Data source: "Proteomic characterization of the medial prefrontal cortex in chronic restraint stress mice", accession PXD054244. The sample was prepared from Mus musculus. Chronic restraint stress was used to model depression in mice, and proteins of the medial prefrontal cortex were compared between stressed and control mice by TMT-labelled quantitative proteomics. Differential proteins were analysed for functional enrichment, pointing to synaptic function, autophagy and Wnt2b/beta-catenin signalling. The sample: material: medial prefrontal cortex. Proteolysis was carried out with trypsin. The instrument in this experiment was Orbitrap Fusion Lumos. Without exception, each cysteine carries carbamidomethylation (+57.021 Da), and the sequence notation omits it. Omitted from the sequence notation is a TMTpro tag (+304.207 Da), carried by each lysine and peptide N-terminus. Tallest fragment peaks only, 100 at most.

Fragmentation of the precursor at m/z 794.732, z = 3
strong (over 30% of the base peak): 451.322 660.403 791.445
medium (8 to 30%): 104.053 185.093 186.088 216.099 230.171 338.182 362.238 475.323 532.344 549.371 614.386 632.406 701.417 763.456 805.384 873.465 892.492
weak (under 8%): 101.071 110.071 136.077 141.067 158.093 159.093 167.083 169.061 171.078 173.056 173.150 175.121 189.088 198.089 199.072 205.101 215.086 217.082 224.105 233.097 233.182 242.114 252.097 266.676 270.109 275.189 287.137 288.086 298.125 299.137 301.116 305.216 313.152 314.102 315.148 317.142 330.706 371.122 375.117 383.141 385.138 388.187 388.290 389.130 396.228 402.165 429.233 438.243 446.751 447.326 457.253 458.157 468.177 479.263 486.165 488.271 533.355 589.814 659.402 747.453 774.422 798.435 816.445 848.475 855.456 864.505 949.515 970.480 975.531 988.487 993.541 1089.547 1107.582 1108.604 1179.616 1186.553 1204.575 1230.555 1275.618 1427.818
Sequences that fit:
- GLGQMTTNADTDGDSYK - 99%
Mods: only the fixed ones
Formula: C87[13C]14H162N22[15N]4O37S
Calculated mass: 2381.1666 Da
Intensity explained: 71%
Protein: Beta-adducin (Add2, Q9QYB8)
Protein positions: 664-680
Species: Mus musculus
Residues the ladder does not order: none
Ion assignments:
| m/z | ion |
|---|---|
| 451.32 | y1 |
| 614.39 | y2 |
| 701.42 | y3 |
| 816.45 | y4 |
| 873.47 | y5 |
| 988.49 | y6 |
| 1089.55 | y7 |
| 1204.58 | y8 |
| 1275.62 | y9 |
| 362.24 | b1 |
| 475.32 | b2 |
| 532.34 | b3 |
| 660.40 | b4 |
| 791.45 | b5 |
| 892.49 | b6 |
| 993.54 | b7 |
| 1107.58 | b8 |
| 798.44 | y4-H2O |
| 855.46 | y5-H2O |
| 970.48 | y6-H2O |
| 1186.55 | y8-H2O |
| 774.42 | b5-NH3 |
| 975.53 | b7-H2O |
| 447.33 | a2 |
| 632.41 | a4 |
| 158.09 | internal-GQ-CO |
| 173.06 | internal-DG |
| 186.09 | internal-GQ |
| 189.09 | internal-DT-CO |
| 198.09 | internal-TN-H2O |
| 199.07 | internal-DT-H2O |
| 205.10 | internal-MT-CO |
| 215.09 | internal-MT-H2O |
| 216.10 | internal-TN |
| 217.08 | internal-DT |
| 233.10 | internal-MT |
| 287.14 | internal-TNA |
| 288.09 | internal-DGD |
| 301.12 | internal-NAD |
| 375.12 | internal-DGDS |
| 388.19 | internal-TTNA |
| 389.13 | internal-DTDG |
| 402.17 | internal-TNAD |
| 101.07 | imm Q |
| 104.05 | imm M |
| 136.08 | imm Y |
| 305.22 | intact tag |